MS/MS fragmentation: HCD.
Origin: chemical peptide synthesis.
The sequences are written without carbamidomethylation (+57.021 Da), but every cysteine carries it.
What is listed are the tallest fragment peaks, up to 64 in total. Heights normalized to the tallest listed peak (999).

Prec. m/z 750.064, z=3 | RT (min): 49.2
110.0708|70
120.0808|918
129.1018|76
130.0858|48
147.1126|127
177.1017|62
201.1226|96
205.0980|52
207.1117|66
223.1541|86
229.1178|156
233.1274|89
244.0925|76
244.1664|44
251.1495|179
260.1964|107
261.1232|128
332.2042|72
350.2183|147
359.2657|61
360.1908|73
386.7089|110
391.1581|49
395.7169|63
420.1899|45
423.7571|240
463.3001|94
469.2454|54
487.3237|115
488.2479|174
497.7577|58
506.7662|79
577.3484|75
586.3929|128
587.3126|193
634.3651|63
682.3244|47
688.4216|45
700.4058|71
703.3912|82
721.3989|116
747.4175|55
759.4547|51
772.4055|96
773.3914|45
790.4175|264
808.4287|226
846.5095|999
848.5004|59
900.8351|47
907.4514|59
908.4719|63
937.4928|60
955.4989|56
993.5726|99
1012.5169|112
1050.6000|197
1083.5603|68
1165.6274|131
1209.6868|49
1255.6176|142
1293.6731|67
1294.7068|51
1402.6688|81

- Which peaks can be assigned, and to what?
  * 147.1126 = y1
* 260.1964 = y2
* 359.2657 = y3
* 487.3237 = y4
* 244.1664 = y4++
* 586.3929 = y5
* 846.5095 = y7
* 423.7571 = y7++
* 993.5726 = y8
* 1050.6000 = y9
* 1165.6274 = y10
* 1293.6731 = y12
* 251.1495 = b2
* 350.2183 = b3
* 463.3001 = b4
* 577.3484 = b5
* 634.3651 = b6
* 721.3989 = b7
* 808.4287 = b8
* 955.4989 = b9
* 1012.5169 = b10
* 506.7662 = b10++
* 1083.5603 = b11
* 1255.6176 = b13
* 1402.6688 = b14
* 129.1018 = y1-H2O
* 130.0858 = y1-NH3
* 332.2042 = b3-H2O
* 703.3912 = b7-H2O
* 790.4175 = b8-H2O
* 395.7169 = b8-H2O++
* 937.4928 = b9-H2O
* 469.2454 = b9-H2O++
* 497.7577 = b10-H2O++
* 223.1541 = a2
* 177.1017 = FG-CO internal
* 205.0980 = FG internal
* 233.1274 = PY-CO internal
* 244.0925 = GAD internal
* 261.1232 = PY internal
* 360.1908 = PYV internal
* 391.1581 = FGAD internal
* 488.2479 = PYVQ internal
* 700.4058 = PYVQVL internal
* 110.0708 = imm(H)
* 120.0808 = imm(F)

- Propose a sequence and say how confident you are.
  {"HIVINGSSFGADGFPYVQVLK": 0.99}

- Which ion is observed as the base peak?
  m/z 846.5095 is assigned as y7, that is, the last 7 residues (PYVQVLK), charge 1+.

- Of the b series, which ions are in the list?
  b2, b3, b4, b5, b6, b7, b8, b9, b10, b11, b13 and b14.

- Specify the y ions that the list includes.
  y1, y2, y3, y4, y5, y7, y8, y9, y10 and y12.